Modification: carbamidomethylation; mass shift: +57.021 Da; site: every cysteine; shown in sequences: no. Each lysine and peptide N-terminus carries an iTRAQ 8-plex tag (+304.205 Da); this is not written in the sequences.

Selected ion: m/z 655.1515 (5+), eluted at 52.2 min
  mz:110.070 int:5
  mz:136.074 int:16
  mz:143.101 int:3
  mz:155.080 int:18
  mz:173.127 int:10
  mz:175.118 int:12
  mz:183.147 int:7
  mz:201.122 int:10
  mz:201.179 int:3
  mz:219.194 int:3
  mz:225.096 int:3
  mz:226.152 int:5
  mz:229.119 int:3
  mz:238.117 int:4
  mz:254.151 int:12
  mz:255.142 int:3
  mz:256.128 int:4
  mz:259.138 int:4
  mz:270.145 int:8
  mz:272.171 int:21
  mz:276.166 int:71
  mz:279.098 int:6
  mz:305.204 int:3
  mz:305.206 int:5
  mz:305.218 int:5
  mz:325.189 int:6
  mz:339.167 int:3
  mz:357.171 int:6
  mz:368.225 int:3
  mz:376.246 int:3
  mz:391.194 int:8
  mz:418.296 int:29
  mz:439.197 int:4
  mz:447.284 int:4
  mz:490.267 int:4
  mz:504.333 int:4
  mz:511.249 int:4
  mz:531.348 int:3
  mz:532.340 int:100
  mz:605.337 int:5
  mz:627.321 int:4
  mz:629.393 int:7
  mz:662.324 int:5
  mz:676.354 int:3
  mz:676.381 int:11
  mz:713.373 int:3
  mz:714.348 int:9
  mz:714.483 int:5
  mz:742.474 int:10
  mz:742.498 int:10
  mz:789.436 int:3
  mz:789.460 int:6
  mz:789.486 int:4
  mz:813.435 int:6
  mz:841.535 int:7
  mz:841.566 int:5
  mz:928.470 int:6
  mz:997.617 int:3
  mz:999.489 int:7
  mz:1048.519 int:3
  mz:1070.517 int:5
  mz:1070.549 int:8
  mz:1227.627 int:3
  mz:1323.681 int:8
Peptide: LNPLVSSLSLYDIAGTPGVAADVSHVN[Deamidated]TR 0.99
Formula: C137[13C]7H235N38[15N]O47
Theoretical neutral mass: 3270.7403 Da
Precursor error: -5.8 ppm
Explained intensity: 71%
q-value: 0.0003
Protein's organism: Arachis hypogaea
Annotation: 110.07 -> immonium H; 136.07 -> immonium Y; 155.08 -> int PG; 173.13 -> int SL-CO; 175.12 -> y1; 201.12 -> int SL; 225.10 -> int SH; 229.12 -> int DI; 238.12 -> int GTP-H2O; 254.15 -> int PGV; 256.13 -> int GTP; 259.14 -> y2-NH3; 276.17 -> y2; 279.10 -> int YD; 325.19 -> int NPL; 391.19 -> y3; 418.30 -> b1; 490.27 -> y4; 511.25 -> int PGVAAD; 532.34 -> b2; 627.32 -> y5; 629.39 -> b3; 662.32 -> y13(2+); 714.35 -> y6; 714.48 -> a4; 742.47 -> b4; 813.44 -> y7; 841.54 -> b5; 997.62 -> b7-H2O; 999.49 -> y9; 1070.52 -> y10; 1323.68 -> y13

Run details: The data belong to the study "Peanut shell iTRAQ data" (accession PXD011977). Sampled organism(s): Arachis hypogaea. Conditions of this sample: run type: fraction series; material: shell; extract: high-pH reversed-phase peptide fraction; itraq channels: mixed treatment conditions. Proteins were digested with trypsin. Instrument used: TripleTOF 5600.